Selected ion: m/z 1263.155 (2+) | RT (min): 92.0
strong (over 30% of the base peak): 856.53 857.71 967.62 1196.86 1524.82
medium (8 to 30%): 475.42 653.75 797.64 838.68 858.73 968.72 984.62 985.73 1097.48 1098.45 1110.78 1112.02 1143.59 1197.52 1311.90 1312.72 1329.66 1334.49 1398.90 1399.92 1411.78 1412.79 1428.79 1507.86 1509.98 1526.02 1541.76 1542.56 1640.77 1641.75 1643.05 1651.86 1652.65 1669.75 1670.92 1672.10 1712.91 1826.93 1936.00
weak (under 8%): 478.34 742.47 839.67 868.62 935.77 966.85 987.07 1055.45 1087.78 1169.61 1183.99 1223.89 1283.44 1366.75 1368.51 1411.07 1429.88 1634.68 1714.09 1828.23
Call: QILTGWDANQSDVIQPNAVTGLGK [probable, 90%]
Theoretical neutral mass: 2524.2922 Da
Cleavages seen: 9 of 23
Precursor neutral mass: 2524.295 Da
Stretches of unproven order: Q1-W6, D7-A8, N9-Q10, P16-V19, T20-K24
Peak annotations:
ion	m/z
y9+	856.53
y10-NH3+	967.62
y9+ isotope	857.71
y12+	1196.86
b14-NH3+	1524.82
y10+	984.62
b14+	1541.76
y10-NH3+ isotope	968.72
y11+	1097.48
y5+	475.42
y14+	1398.90
b15-H2O+	1651.86
b15+	1669.75
b7-NH3+	797.64
y11+ isotope	1098.45
b13-NH3+	1411.78
b11-NH3+	1197.52
y13+	1311.90
y10+ isotope	985.73
b13+	1428.79
b10-NH3+	1110.78
y16+	1640.77
b12+	1329.66
b13-NH3+ isotope	1412.79
y18+	1826.93
y14+ isotope	1399.92
y16+ isotope	1641.75
y9-H2O+	838.68
b13+ isotope	1429.88
y8-NH3+	742.47
b8-NH3+	868.62

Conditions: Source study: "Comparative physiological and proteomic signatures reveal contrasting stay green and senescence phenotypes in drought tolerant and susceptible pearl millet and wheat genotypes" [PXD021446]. The study's record names Triticum aestivum and [Pennisetum] glaucum subsp. monodii. Sample conditions: extract: total protein, SDS-PAGE pre-fractionated, in-gel tryptic digest. The enzyme used for digestion was trypsin. For these measurements the instrument was LTQ Orbitrap Elite and fragmentation was done by CID. Expect fragment mass errors of up to 0.5 m/z.